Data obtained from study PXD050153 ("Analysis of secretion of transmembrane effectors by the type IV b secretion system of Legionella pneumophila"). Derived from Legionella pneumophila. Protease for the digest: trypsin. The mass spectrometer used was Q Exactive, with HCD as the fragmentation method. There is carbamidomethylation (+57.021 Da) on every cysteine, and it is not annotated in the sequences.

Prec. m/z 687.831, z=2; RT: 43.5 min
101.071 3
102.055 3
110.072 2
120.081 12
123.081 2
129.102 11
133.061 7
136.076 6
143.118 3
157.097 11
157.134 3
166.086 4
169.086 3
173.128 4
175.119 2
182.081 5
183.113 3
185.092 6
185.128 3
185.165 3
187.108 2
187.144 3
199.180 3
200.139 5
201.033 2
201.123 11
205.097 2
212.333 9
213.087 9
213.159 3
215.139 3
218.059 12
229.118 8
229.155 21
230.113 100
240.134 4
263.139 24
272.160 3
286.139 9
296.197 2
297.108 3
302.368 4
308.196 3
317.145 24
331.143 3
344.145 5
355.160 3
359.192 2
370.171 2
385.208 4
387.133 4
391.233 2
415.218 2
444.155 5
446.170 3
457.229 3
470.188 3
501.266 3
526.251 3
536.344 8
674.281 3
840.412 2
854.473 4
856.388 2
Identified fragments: y2 = 230.113; y3 = 317.145; b2 = 218.059; y2-NH3 = 213.087; y1 = 133.061; internal DEV = 344.145; b3 = 331.143; internal IDEV = 457.229; internal SLA = 272.160; b6 = 674.281; immonium E = 102.055; b4 = 446.170; y5 = 501.266; y4-H2O = 370.171; b8-H2O = 856.388; internal SLAS = 359.192
Putative peptide: GCIDEVLSLASPN - 99%
PTMs: only the fixed ones; Chemical formula: C57H95N15O22S; Calculated monoisotopic mass: 1373.6497 Da; Explained intensity: 42%; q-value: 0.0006; Measured neutral mass: 1373.647 Da; Residues the ladder does not order: G1-C2, E5-V6, L7-S8, L9-A10